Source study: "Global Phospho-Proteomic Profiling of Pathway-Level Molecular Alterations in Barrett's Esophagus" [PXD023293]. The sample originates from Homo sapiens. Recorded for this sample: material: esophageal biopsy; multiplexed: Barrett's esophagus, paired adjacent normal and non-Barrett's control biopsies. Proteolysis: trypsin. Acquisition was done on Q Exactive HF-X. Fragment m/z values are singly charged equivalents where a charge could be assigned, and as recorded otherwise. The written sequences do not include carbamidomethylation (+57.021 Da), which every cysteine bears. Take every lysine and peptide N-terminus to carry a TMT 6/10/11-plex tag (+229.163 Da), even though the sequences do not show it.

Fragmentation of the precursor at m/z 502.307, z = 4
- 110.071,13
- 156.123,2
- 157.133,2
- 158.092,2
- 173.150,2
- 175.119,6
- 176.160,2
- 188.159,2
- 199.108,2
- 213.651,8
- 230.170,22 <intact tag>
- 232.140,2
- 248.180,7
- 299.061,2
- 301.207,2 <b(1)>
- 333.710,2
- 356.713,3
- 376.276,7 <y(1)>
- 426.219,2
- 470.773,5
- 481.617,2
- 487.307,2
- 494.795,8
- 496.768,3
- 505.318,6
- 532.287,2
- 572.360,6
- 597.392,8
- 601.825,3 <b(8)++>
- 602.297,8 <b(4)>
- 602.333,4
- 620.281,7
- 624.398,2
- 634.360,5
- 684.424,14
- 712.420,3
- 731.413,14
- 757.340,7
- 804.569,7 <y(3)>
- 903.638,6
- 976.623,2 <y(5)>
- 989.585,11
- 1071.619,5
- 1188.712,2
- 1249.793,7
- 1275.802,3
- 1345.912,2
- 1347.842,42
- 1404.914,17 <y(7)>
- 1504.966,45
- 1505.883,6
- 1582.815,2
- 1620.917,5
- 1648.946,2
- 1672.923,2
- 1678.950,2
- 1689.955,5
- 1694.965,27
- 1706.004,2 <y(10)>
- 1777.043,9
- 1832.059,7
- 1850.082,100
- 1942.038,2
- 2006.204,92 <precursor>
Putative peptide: AEGDAKGDKAK
Chance of being right: 90%
Modified residues: only the fixed ones; Elemental formula: C76[13C]16H156N18[15N]4O26; Calculated monoisotopic mass: 2005.1979 Da; Matched intensity: 27%; Bonds covered: 5 of 10; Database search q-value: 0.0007; Protein: Non-histone chromosomal protein HMG-17 (HMGN2, P05204); Protein positions: 6-16; Order taken from the database: E2-D4, A5-K6, G7-D8, K9-A10